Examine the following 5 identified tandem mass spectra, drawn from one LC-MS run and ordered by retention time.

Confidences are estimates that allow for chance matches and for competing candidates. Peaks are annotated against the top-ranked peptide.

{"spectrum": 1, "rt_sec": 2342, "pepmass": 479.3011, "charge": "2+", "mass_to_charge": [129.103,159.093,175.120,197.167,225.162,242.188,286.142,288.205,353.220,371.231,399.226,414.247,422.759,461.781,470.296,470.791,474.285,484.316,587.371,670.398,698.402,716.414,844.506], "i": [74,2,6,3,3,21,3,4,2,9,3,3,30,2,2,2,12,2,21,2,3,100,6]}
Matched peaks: y5 (716.414), y6^2 (422.759), y4 (587.371), b2 (242.188), y3 (474.285), b3 (371.231), y6 (844.506), y1 (175.120), y2 (288.205), y6-NH3^2 (414.247), b2-NH3 (225.162), y5-H2O (698.402), precursor-NH3^2 (470.791), precursor-H2O^2 (470.296), b3-H2O (353.220), imm W (159.093), b4 (484.316), b5 (670.398)
Putative peptide: LKELWLR (0.99)
Elemental formula: C46H76N12O10; Bonds covered: 6 of 6; Protein match: Leucine-rich repeat-containing protein 4C (LRRC4C, Q9HCJ2); Neutral mass: 956.588 Da

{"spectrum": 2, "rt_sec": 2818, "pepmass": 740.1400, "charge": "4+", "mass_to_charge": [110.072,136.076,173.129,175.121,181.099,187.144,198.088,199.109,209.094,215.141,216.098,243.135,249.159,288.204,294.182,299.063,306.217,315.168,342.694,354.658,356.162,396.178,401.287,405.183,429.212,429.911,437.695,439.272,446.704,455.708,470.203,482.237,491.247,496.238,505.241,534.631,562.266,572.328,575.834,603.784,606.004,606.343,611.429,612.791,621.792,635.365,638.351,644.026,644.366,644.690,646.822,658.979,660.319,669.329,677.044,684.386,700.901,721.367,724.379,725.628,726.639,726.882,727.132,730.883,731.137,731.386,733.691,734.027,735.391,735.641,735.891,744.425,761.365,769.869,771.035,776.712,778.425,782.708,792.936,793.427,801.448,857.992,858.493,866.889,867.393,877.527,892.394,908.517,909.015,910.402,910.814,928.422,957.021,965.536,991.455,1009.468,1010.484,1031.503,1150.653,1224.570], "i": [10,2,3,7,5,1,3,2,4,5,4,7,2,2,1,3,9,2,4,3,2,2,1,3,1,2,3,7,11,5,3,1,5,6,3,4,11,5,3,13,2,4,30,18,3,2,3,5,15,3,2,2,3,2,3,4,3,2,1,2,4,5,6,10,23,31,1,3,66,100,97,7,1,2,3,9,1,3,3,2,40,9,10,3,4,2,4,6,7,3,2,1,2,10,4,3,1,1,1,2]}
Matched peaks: precursor-H2O^4 (735.641), precursor-NH3^4 (735.891), y14^2 (801.448), y5 (611.429), y11^2 (644.366), y17^2 (965.536), y15^2+i (858.493), imm H (110.072), y15^2 (857.992), y5^2 (306.217), y13^2 (744.425), y16^2+i (909.015), y7^2 (439.272), y1 (175.121), y16^2 (908.517), internal TI (215.141), y15^3 (572.328), y17^3 (644.026), y16^3+i (606.343), internal NT (216.098), b18^2 (991.455), y14^3 (534.631), y12^2 (700.901), y18^3 (677.044), y10^2 (575.834), internal NT-H2O (198.088), y14-NH3^2 (792.936), y16^3 (606.004), y24^3 (910.814), y17-NH3^2 (957.021), y7 (877.527), y11^3 (429.911), internal TVN (315.168), y2 (288.204), y11-H2O^2 (635.365), y3 (401.287), b9-H2O (1010.484), y10 (1150.653), internal TI-CO (187.144)
Putative peptide: (+43.01)-SPFNHTTTVNTINSIHSSVHEPLLIR (0.99)
Elemental formula: C129H205N39O41; Bonds covered: 16 of 25; Protein match: Leucine-rich repeat-containing protein 4C (LRRC4C, Q9HCJ2); Neutral mass: 2956.531 Da

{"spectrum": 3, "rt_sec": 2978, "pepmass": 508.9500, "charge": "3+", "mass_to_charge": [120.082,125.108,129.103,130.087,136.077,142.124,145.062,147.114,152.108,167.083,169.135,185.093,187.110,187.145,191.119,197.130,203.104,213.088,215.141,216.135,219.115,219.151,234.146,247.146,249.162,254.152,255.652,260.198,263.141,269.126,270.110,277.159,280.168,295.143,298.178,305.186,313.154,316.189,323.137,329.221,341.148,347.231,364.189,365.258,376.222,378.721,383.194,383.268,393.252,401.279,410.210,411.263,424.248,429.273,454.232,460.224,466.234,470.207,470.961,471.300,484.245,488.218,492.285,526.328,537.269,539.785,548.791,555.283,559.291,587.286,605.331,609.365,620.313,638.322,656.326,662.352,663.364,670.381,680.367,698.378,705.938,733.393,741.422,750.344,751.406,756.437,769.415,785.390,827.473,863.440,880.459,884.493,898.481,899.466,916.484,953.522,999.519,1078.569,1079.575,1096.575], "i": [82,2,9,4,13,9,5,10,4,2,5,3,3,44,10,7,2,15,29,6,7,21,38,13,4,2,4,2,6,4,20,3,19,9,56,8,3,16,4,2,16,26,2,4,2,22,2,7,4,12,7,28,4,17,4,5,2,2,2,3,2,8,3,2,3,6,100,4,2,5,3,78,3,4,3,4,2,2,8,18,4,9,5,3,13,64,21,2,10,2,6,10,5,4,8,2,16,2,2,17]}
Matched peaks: y10^2 (548.791), imm F (120.082), y5 (609.365), y6 (756.437), b3-H2O (298.178), a2 (187.145), y2 (234.146), b2 (215.141), b4-H2O (411.263), y3 (347.231), y6^2 (378.721), b8 (769.415), internal FV-CO (219.151), internal PN(+0.98)G (270.110), b7 (698.378), y10 (1096.575), b4 (429.273), internal PN(+0.98)GA (341.148), y9 (999.519), b3 (316.189), internal PN(+0.98) (213.088), b8-H2O (751.406), imm Y (136.077), internal FV (247.146), a4 (401.279), y7 (827.473), internal AF-CO (191.119), y1 (147.114), y8 (884.493), y1-H2O (129.103), b7-H2O (680.367), internal PN(+0.98)GAF (488.218), b9 (916.484), y5^2 (305.186), b2-H2O (197.130), internal FVY (410.210), internal AF (219.115), internal VY (263.141), y2-H2O (216.135), y10-H2O^2 (539.785), internal PN(+0.98)GAFV (587.286), b9-H2O (898.481), a8 (741.422), y1-NH3 (130.087), internal YL-CO (249.162), y4^2 (255.652), internal PN(+0.98)-CO (185.093), y11^2 (605.331), y4-H2O (492.285), internal YL (277.159), a7 (670.381), internal IPN(+0.98)G (383.194), internal TT (203.104), y10-H2O+i (1079.575), y10-H2O (1078.569), internal YLS (364.189), y3-H2O (329.221), b5 (526.328)
Putative peptide: LTTIPN(+0.98)GAFVYLSK (0.99)
Elemental formula: C72H113N15O21; Bonds covered: 12 of 13; Protein match: Leucine-rich repeat-containing protein 4C (LRRC4C, Q9HCJ2); Neutral mass: 1523.828 Da

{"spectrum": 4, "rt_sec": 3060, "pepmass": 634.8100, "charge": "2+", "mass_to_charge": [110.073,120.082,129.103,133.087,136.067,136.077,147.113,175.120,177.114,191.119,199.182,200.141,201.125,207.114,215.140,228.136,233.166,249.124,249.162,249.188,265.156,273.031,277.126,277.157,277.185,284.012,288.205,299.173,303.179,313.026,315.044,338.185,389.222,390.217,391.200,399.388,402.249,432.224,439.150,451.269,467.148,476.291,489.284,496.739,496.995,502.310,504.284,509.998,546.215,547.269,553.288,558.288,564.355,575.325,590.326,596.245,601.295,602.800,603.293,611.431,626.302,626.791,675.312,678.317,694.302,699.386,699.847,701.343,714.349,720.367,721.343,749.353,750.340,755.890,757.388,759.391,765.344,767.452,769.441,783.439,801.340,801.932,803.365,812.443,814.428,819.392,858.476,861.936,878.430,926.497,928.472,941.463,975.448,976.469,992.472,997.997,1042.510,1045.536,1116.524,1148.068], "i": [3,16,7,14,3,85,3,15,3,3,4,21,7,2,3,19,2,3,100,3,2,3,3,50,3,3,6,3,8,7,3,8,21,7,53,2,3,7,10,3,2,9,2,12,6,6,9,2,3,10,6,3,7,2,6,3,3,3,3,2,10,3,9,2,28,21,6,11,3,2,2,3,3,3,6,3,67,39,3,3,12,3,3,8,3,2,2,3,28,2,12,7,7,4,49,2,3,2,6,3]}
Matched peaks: a2 (249.162), imm Y (136.077), y6 (765.344), b3 (391.200), b2 (277.157), y8 (992.472), y7 (878.430), y5 (694.302), internal LN-CO (200.141), internal LN (228.136), y1 (175.120), y8^2 (496.739), precursor-NH3^2 (626.302), b4 (504.284), a4 (476.291), y8-NH3 (975.448), y2 (288.205), internal NLA (299.173), b5 (575.325)
Putative peptide: YLNLAMC(+57.02)N(+0.98)LR (0.90)
Elemental formula: C54H89N15O16S2; Bonds covered: 6 of 9; Protein match: Leucine-rich repeat-containing protein 4C (LRRC4C, Q9HCJ2); Neutral mass: 1267.605 Da

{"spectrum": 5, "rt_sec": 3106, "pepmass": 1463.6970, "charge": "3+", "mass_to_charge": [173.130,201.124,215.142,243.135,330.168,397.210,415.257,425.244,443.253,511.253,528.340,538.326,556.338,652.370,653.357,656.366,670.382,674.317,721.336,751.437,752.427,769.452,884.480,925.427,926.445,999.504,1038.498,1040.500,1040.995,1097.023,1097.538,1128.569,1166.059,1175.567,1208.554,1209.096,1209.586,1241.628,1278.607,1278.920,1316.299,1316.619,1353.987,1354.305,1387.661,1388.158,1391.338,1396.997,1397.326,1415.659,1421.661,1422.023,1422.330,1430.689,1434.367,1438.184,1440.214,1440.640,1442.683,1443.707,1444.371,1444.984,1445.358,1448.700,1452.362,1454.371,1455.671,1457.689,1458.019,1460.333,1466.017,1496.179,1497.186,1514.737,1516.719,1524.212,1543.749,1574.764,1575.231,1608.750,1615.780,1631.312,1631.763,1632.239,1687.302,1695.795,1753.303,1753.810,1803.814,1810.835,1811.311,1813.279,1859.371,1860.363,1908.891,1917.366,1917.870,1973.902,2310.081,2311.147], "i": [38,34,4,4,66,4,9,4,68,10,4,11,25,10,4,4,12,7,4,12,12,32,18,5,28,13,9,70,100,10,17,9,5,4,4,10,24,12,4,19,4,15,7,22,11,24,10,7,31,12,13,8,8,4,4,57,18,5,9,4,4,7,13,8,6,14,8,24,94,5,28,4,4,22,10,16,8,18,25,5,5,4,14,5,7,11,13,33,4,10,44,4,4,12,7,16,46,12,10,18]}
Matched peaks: y17^2+i (1040.995), precursor-NH3^3 (1458.019), y17^2 (1040.500), b4 (443.253), b3 (330.168), y24^2 (1438.184), y33^2+i (1917.870), a2 (173.130), b2 (201.124), y30^2+i (1753.810), b7 (769.452), y36^3+i (1397.326), y15^2 (926.445), b5 (556.338), y23^2+i (1388.158), precursor-H2O^3 (1457.689), b14 (1514.737), b8 (884.480), y26^2 (1524.212), y33^2 (1917.366), y30^2 (1753.303), b9 (999.504), b7-H2O (751.437), b7-NH3 (752.427), y32^2 (1860.363), b11 (1241.628), y34^2 (1973.902), b6 (670.382), y29^2 (1695.795), y23^2 (1387.661), b5-H2O (538.326), b6-H2O (652.370), b21 (2310.081), y20^2 (1209.096), y31^2 (1810.835), y18^2 (1097.023), y4 (511.253), b10 (1128.569), y8 (1038.498), a4 (415.257), y5 (674.317), y36^3 (1396.997), y29-NH3^2 (1687.302), y33-NH3^2 (1908.891), y7 (925.427), b15 (1615.780), b4-H2O (425.244), y11^2 (721.336), y3 (397.210), internal IT (215.142), a5 (528.340), internal EI (243.135), y9 (1175.567), b6-NH3 (653.357)
Putative peptide: TVEIINVDDEITGDTPMESHLPMPAIEHEHLNHYNSYK (0.99)
Elemental formula: C191H290N50O65S2; Bonds covered: 24 of 37; Protein match: Leucine-rich repeat-containing protein 4C (LRRC4C, Q9HCJ2); Neutral mass: 4388.069 Da

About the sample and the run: Origin (species): Homo sapiens. Digestion of the proteins employed trypsin. Fragmentation: HCD.